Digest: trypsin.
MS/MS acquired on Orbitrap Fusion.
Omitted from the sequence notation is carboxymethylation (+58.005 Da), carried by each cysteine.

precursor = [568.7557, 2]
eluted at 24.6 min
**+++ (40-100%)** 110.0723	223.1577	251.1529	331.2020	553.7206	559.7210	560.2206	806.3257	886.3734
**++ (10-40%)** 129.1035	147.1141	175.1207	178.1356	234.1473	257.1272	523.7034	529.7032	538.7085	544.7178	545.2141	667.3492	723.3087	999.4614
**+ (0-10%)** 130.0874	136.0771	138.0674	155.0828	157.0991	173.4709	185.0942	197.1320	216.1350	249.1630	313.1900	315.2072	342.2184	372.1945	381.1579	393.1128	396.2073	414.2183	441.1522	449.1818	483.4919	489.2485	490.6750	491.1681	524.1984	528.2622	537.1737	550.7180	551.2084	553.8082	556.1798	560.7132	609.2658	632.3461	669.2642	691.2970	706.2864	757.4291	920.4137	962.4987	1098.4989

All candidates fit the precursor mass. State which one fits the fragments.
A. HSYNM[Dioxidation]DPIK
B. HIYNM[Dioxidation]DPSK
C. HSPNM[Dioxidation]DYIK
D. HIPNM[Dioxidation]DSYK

Answer B: HIYNM[Dioxidation]DPSK. Matched ions (b and y): 2 for A, 12 for B, 2 for C and 4 for D.

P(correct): 90%
Ion assignments:
mz,ion
110.07,immonium H
129.10,y1-H2O
130.09,y1-NH3
136.08,immonium Y
147.11,y1
157.10,int. PS-CO
185.09,int. PS
216.14,y2-H2O
223.16,a2
234.15,y2
251.15,b2
313.19,y3-H2O
331.20,y3
393.11,int. NM[Dioxidation]D
396.21,b3-H2O
414.22,b3
441.15,int. YNM[Dioxidation]
528.26,b4
556.18,int. YNM[Dioxidation]D
609.27,y5
691.30,b5
706.29,y6-NH3
723.31,y6
806.33,b6
886.37,y7
999.46,y8